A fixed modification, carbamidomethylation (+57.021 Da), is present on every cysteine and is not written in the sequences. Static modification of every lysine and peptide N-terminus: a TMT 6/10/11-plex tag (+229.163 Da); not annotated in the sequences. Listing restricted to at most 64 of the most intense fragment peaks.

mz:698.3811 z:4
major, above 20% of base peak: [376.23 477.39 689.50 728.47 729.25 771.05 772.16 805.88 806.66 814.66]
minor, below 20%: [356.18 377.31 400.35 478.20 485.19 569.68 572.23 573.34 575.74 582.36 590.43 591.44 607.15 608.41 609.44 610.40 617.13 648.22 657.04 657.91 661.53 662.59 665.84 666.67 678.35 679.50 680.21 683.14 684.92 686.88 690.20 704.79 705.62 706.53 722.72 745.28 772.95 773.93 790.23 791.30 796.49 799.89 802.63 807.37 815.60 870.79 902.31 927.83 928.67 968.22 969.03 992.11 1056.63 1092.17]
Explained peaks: 814.66 [b11^2]; 376.23 [y1]; 477.39 [y2]; 771.05 [b10^2]; 608.41 [y3]; 706.53 [b9^2]; 927.83 [b13^2]; 590.43 [y3-18]; 992.11 [b14^2]; 1092.17 [b16^2]; 478.20 [y2 13C]; 1056.63 [b15^2]; 679.50 [y4]; 377.31 [y1 13C]; 609.44 [y3 13C]
Rank 1: KPDAEVLTVESPEEEAMTK (almost certain, 99%)
Modified residues: only the fixed ones | Formula: C113[13C]12H207N24[15N]3O41S | Calculated mass: 2789.4977 Da | Intensity explained: 30% | Bonds covered: 9 of 18 | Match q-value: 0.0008 | From protein: Protein AHNAK2 (AHNAK2, Q8IVF2) | Protein positions: 5165-5183 | Protein's organism: Homo sapiens | Precursor neutral mass: 2789.495 Da

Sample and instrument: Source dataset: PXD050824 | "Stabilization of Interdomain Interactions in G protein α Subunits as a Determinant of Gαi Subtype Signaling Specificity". The biological source of the sample is Homo sapiens. Protein digestion was performed with trypsin. MS/MS on Orbitrap Fusion, fragmentation by CID. MS2 resolution: low (0.5 m/z tolerance).